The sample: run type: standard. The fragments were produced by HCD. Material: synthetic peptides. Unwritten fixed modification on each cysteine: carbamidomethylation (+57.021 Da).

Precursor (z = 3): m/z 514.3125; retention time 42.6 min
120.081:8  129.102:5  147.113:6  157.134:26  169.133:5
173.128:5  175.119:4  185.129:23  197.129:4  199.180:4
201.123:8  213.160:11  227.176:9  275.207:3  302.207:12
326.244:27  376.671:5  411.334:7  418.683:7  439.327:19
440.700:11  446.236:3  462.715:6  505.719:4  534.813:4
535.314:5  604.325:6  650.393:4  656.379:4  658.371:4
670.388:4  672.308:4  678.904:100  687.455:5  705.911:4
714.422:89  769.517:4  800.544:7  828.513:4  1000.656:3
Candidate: IAGGNQSILLWIKK (very strong)
Mods: none
Chemical formula: C72H121N19O18
Monoisotopic mass: 1539.9137 Da
Explained intensity: 65%
Bonds covered: 8 of 13
Neutral mass: 1539.916 Da
Stretches of unproven order: G4-Q6, S7-I8, L10-I12
Fragment assignments:
120.081:8(?)  129.102:5(y1-H2O+)  147.113:6(y1+)  157.134:26(a2+)  169.133:5(?)
173.128:5(int SI-CO)  175.119:4(?)  185.129:23(b2+)  197.129:4(?)  199.180:4(int IL-CO)
201.123:8(int SI)  213.160:11(?)  227.176:9(int IL)  275.207:3(y2+)  302.207:12(?)
326.244:27(?)  376.671:5(?)  411.334:7(?)  418.683:7(?)  439.327:19(?)
440.700:11(?)  446.236:3(?)  462.715:6(?)  505.719:4(?)  534.813:4(?)
535.314:5(?)  604.325:6(?)  650.393:4(y11++)  656.379:4(?)  658.371:4(?)
670.388:4(y12-NH3++)  672.308:4(?)  678.904:100(y12++)  687.455:5(y5+)  705.911:4(y13-NH3++)
714.422:89(y13++)  769.517:4(?)  800.544:7(y6+)  828.513:4(?)  1000.656:3(y8+)